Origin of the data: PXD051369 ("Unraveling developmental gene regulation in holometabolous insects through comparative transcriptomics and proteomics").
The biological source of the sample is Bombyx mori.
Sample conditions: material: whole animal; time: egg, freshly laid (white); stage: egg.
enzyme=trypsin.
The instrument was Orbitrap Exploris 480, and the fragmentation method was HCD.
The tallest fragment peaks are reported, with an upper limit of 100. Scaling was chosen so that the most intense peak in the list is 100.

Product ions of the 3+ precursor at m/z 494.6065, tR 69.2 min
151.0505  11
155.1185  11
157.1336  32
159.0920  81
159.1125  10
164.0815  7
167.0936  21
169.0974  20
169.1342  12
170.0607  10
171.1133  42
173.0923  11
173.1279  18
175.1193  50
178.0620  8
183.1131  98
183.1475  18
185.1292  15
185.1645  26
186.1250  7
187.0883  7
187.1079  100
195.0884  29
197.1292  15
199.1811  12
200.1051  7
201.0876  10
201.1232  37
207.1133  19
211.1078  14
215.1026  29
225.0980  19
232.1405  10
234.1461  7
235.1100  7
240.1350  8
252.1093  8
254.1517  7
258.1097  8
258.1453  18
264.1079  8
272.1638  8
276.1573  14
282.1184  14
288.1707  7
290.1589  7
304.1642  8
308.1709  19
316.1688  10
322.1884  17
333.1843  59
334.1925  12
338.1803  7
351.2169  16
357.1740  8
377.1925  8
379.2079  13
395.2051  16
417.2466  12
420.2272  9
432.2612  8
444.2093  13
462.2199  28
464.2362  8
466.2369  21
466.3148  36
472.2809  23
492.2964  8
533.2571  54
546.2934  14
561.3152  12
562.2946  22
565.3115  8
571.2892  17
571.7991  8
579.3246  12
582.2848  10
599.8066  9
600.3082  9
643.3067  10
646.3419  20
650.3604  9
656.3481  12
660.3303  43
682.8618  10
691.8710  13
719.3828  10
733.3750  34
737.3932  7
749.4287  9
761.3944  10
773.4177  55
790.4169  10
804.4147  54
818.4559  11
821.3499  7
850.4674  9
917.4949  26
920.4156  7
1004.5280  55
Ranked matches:
- VALGHSIASLAEGEK 90%
Mods: none | Chemical formula: C64H108N18O22 | Calculated mass: 1480.7886 Da | Backbone bonds with an ion: 13 of 14 | Protein: N-acetylglucosamine-6-phosphate deacetylase (A0A8R2AIC6) | Residues: 201-215 | Protein's organism: Bombyx mori | Precursor neutral mass: 1480.798 Da
Fragment assignments: {"y3(2+)": 167.0936, "b2": 171.1133, "int(AEG)": 258.1097, "y2-18": 258.1453, "int(GHS-18)": 264.1079, "y2": 276.1573, "int(GHS)": 282.1184, "int(LGH)": 308.1709, "int(HSI)": 338.1803, "int(ALGH)": 379.2079, "int(LGHS)": 395.2051, "y4-18": 444.2093, "y4": 462.2199, "y5": 533.2571, "y11-18(2+)": 562.2946, "b6": 565.3115, "y11(2+)": 571.2892, "y12(2+)": 599.8066, "y12(2+) isotope": 600.3082, "y6": 646.3419, "y13(2+)": 656.3481, "y14-18(2+)": 682.8618, "y14(2+)": 691.8710, "y7": 733.3750, "b8": 749.4287, "y8": 804.4147, "b9-18": 818.4559, "y9": 917.4949, "y10": 1004.5280}